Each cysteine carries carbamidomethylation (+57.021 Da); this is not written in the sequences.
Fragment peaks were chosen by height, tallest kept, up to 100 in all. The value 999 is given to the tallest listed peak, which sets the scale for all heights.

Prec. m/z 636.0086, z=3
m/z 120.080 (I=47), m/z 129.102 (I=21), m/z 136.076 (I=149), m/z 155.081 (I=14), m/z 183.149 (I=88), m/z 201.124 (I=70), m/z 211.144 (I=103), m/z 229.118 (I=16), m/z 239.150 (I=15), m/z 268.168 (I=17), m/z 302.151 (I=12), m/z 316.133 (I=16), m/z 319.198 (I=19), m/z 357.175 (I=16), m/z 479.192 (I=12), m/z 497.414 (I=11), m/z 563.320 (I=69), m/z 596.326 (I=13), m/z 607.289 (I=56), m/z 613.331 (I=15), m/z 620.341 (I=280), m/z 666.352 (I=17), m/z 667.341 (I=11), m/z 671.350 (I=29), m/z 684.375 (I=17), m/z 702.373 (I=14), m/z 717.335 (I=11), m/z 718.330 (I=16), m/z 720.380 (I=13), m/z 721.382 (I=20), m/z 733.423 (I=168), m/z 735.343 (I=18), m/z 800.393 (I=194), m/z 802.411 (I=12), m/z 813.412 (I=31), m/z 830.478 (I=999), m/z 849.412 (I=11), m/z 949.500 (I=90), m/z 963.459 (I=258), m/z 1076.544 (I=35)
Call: DIQKWEYIPLGPFTAK
Chance of being right: 99%
Mods: none
Calculated mass: 1905.0036 Da
Precursor error: +0.2 ppm
Explained intensity: 89%
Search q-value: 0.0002
Precursor neutral mass: 1905.004 Da
Residues the ladder does not order: D1-I2, K4-W5, P12-F13, T14-K16
Assignments:
mz,ion
120.080,F immonium
129.102,y1-18
136.076,Y immonium
155.081,int. GP
183.149,int. IP-28
201.124,a2
211.144,int. IP
229.118,b2
302.151,int. GPF
319.198,y3
357.175,b3
479.192,int. WEY
563.320,y5
607.289,int. KWEY
613.331,int. PLGPFT
620.341,y6
671.350,b5
702.373,y12-18^2
733.423,y7
800.393,b6
830.478,y8
963.459,b7
1076.544,b8

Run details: Species in the dataset: Spodoptera frugiperda and Trichoplusia ni. Digestion of the proteins employed trypsin. Note that fragments of known charge are reported as if singly charged.